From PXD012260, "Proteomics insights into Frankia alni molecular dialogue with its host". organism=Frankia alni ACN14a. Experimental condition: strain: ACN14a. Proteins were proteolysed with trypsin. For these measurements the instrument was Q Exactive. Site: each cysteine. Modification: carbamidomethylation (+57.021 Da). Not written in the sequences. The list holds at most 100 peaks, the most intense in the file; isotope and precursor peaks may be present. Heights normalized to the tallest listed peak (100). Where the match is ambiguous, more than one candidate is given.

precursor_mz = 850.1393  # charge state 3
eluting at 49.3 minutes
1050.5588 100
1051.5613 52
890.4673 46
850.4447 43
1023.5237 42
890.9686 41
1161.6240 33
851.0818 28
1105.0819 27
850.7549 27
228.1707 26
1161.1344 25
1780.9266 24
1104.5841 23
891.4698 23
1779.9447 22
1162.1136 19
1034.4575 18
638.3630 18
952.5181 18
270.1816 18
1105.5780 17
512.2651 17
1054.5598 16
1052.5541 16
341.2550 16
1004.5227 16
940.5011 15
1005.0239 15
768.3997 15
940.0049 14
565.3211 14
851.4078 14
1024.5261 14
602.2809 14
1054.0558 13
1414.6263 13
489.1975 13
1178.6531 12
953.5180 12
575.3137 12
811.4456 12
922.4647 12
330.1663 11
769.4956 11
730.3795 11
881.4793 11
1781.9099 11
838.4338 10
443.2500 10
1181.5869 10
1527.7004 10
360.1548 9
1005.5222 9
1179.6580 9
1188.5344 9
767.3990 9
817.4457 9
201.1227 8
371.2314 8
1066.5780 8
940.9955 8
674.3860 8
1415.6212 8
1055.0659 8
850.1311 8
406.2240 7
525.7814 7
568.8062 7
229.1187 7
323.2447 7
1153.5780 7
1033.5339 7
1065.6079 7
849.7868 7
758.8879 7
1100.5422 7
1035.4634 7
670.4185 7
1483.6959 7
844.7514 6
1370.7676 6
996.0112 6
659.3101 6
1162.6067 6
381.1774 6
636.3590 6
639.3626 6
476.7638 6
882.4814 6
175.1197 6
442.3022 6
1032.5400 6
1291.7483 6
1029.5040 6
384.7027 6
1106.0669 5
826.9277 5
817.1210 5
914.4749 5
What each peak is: 638.3630 = y5, 1050.5588 = y9, 525.7814 = y9^2, 1178.6531 = y10 +K, 1291.7483 = y11 +L, 768.3997 = y13^2 +DE, 1779.9447 = y15 +PF, 890.4673 = y15^2, 940.0049 = y16^2 +V, 1004.5227 = y17^2 +E, 1054.0558 = y18^2 +V, 1104.5841 = y19^2 +T, 1161.1344 = y20^2 +L, 817.1210 = y21^3 +K, 228.1707 = b2 +VK, 341.2550 = b3 +L, 442.3022 = b4 +T, 670.4185 = b6 +VE, 769.4956 = b7 +V, 1370.7676 = b12, 1032.5400 = y9-H2O, 1033.5339 = y9-NH3, 881.4793 = y15-H2O^2, 323.2447 = b3-H2O, 201.1227 = int. TV, 229.1187 = int. VE, 330.1663 = int. TVE, 360.1548 = int. PFD, 371.2314 = int. ELK, 443.2500 = int. LTVE, 489.1975 = int. PFDE, 602.2809 = int. PFDEL, 730.3795 = int. PFDELK, 639.3626 = y5 13C, 890.9686 = y15^2 13C, 891.4698 = y15^2 13C2, 940.5011 = y16^2 13C, 940.9955 = y16^2 13C2, 1005.0239 = y17^2 13C, 1005.5222 = y17^2 13C2, 1051.5613 = y9 13C, 1054.5598 = y18^2 13C, 1055.0659 = y18^2 13C2, 1105.0819 = y19^2 13C, 1105.5780 = y19^2 13C2, 1179.6580 = y10 13C
Top candidate: VKLTVEVPFDELKPSLDATYRK
Confidence in the match: 0.99
Mods: none
Monoisotopic mass: 2547.3948 Da
Mass error: +0.5 ppm
Explained intensity: 54%
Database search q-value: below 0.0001
Protein match: Trigger factor (tig, Q0RPH4)
Order not shown by the fragments: P8-F9, D10-E11, P14-D17, A18-K22